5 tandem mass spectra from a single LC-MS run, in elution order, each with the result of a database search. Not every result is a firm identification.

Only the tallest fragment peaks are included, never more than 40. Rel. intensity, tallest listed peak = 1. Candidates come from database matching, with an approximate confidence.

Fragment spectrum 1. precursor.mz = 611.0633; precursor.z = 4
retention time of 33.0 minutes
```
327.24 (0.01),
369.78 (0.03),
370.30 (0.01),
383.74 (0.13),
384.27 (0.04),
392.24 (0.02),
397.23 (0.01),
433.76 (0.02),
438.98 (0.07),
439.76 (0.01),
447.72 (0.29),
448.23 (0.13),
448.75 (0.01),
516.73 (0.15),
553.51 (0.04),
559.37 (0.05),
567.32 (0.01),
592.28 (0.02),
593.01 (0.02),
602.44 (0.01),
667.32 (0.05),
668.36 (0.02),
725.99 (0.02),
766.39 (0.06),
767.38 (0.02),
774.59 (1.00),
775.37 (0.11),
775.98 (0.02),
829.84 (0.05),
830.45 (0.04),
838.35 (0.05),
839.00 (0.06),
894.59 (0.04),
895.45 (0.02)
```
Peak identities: 725.99: y13^2, 774.59: y14^2, 516.73: y14^3, 838.35: y15^2, 667.32: b7, 766.39: b8, 383.74: b8^2, 894.59: b9, 447.72: b9^2, 668.36: b7 13C, 767.38: b8 13C, 895.45: b9 13C
Best hit: TPKSPVGVQPILNEHTFCAGMSK
Reliability: 90%
Lower-ranked matches: none in contention
Precursor neutral mass: 2440.224 Da

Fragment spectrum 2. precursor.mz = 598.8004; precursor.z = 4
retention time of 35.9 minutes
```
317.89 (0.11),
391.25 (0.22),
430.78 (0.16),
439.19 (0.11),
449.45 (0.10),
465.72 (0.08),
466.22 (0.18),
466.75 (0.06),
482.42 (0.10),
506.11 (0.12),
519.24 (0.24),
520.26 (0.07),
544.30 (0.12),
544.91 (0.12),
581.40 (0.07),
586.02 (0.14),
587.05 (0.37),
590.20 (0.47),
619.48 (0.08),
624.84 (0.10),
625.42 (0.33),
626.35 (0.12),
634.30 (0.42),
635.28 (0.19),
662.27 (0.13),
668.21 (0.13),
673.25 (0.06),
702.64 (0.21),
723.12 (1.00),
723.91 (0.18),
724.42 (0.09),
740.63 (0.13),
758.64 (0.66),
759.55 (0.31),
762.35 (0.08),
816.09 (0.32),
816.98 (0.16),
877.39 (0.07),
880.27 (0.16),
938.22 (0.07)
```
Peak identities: 391.25: y3, 519.24: y4, 634.30: y5, 317.89: y5^2, 762.35: y6, 877.39: y7, 439.19: y7^2, 624.84: b10^2, 673.25: b11^2, 449.45: b11^3, 723.12: b12^2, 482.42: b12^3, 758.64: b13^2, 506.11: b13^3, 816.09: b14^2, 880.27: b15^2, 587.05: b15^3, 668.21: b17^3, 702.64: b18^3, 724.42: b6-H2O, 520.26: y4 13C, 635.28: y5 13C
Best hit: FTDHLKYVMLPVADQDQCIR
Reliability: 90%
Lower-ranked matches: none in contention
Precursor neutral mass: 2391.172 Da

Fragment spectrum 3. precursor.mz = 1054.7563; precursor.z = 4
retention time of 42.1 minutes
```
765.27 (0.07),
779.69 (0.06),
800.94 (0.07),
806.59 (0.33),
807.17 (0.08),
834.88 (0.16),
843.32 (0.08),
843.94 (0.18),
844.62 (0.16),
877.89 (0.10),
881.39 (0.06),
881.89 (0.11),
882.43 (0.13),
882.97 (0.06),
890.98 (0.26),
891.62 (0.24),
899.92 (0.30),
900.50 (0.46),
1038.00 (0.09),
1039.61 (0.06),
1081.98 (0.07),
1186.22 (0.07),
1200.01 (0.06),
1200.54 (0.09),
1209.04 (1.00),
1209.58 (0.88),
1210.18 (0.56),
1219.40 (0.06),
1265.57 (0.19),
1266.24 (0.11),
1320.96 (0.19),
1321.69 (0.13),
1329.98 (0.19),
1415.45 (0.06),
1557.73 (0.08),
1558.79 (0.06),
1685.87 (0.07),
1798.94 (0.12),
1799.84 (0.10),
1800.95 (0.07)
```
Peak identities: 806.59: y16^2, 1329.98: y25^2, 1685.87: y32^2, 1557.73: b13, 1558.79: b13 13C
Best hit: VTWWSWGWSPGLNALFPSNRDFEGPRGHGGGLASPWHP
Reliability: 60%
Lower-ranked matches: TPFVTHPGYDTGNGIQLPGTSGQQPSVGQQMIFEEHGFR via the M+1 peak 15%
Precursor neutral mass: 4214.996 Da

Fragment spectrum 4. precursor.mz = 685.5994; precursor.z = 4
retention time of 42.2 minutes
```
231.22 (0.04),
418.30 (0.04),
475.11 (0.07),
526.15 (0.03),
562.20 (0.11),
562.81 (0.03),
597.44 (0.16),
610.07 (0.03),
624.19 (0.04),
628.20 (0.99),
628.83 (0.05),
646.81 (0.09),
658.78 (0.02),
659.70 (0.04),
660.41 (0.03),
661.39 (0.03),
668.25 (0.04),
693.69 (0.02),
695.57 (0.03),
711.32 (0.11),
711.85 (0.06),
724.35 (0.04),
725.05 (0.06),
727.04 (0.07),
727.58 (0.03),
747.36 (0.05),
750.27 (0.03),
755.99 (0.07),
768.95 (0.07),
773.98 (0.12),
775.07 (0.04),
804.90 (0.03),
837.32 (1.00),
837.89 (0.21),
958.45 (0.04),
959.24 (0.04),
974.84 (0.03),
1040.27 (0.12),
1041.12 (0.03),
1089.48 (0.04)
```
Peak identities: 418.30: y3, 475.11: y4, 562.20: y5, 597.44: y11^2, 646.81: y12^2, 711.32: y13^2, 837.32: y23^3, 231.22: b2, 724.35: b13^2, 773.98: b14^2, 958.45: b18^2, 1040.27: b19^2
Best hit: VMPICLPSKDYAEVGRVGYVSGWGR
Reliability: 90%
Lower-ranked matches: none in contention
Precursor neutral mass: 2738.368 Da

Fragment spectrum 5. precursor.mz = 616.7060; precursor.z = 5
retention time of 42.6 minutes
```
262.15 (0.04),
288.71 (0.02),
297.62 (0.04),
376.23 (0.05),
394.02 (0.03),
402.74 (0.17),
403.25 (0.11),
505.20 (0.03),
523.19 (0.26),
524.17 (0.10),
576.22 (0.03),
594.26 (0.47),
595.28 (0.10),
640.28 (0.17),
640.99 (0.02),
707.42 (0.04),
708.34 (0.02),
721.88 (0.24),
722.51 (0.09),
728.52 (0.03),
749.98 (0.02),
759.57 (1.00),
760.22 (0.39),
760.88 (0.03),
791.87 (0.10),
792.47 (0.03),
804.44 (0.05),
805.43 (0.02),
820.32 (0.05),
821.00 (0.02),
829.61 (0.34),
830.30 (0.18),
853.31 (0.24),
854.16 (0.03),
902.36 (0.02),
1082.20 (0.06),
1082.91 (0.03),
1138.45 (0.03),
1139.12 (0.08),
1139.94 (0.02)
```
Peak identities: 376.23: y3, 523.19: y4, 262.15: y4^2, 594.26: y5, 297.62: y5^2, 707.42: y6, 804.44: y7, 402.74: y7^2, 1082.20: b20^2, 721.88: b20^3, 1138.45: b21^2, 759.57: b21^3, 791.87: b22^3, 829.61: b23^3, 853.31: b24^3, 505.20: y4-H2O, 576.22: y5-H2O, 524.17: y4 13C, 595.28: y5 13C, 708.34: y6 13C, 805.43: y7 13C
Best hit: VAAEDWKKGDTFSCMVGHEALPLAFTQK
Reliability: 90%
Lower-ranked matches: none in contention
Precursor neutral mass: 3078.494 Da

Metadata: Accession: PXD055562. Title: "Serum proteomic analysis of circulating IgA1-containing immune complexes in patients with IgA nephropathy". Sampled organism(s): Homo sapiens. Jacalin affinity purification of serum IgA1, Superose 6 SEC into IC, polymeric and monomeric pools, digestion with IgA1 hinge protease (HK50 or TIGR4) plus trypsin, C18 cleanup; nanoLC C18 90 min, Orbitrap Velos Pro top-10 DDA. Sample details: material: blood serum; extract: polymeric IgA1 fraction. The digesting enzyme was trypsin. Measured on LTQ Orbitrap Velos. Fragments were measured at unit resolution, so match them within 0.5 m/z.